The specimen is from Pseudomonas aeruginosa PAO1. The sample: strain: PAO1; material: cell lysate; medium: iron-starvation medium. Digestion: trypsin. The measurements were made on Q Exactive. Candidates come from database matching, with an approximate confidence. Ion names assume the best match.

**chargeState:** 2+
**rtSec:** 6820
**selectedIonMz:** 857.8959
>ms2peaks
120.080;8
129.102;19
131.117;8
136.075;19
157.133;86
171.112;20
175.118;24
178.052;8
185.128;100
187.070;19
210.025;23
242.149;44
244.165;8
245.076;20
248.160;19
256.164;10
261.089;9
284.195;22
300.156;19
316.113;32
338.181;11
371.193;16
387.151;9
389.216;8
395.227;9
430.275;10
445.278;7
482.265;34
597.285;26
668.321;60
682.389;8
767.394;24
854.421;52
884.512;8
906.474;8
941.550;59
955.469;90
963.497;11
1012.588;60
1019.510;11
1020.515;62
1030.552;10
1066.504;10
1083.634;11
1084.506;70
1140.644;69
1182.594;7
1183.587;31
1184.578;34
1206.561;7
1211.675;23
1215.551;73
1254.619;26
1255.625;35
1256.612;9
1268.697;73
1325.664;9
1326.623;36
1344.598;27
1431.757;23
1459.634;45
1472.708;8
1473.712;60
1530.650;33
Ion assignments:
248.160 → y2 +TK
395.227 → y3 +F
482.265 → y4 +S
597.285 → y5 +D
668.321 → y6 +A
767.394 → y7 +V
854.421 → y8 +S
955.469 → y9 +T
1084.506 → y10 +E
1215.551 → y11 +M
1344.598 → y12 +E
1459.634 → y13 +D
1530.650 → y14 +A
185.128 → b2 +AL
256.164 → b3 +A
371.193 → b4 +D
129.102 → y1-H2O
1066.504 → y10-H2O
157.133 → a2
187.070 → internal AD
245.076 → internal DE
261.089 → internal EM
300.156 → internal LAD
316.113 → internal ADE
120.080 → immonium F
Shortlist: {"ALADEMETSVADSFTK": "secure"}
Monoisotopic mass: 1713.7767 Da
Precursor error: +0.3 ppm
Observed mass: 1713.777 Da
Residues the ladder does not order: A1-L2, T15-K16
Probably mixed in: VAIYGAGAAGNQLVAALR, 2+, precursor 857.99. Ions: b2 171.112, y1 175.118, b3 284.195, y4 430.275, y9 941.550, y10 1012.588, y12 1140.644, y13 1211.675, y14 1268.697, y15 1431.757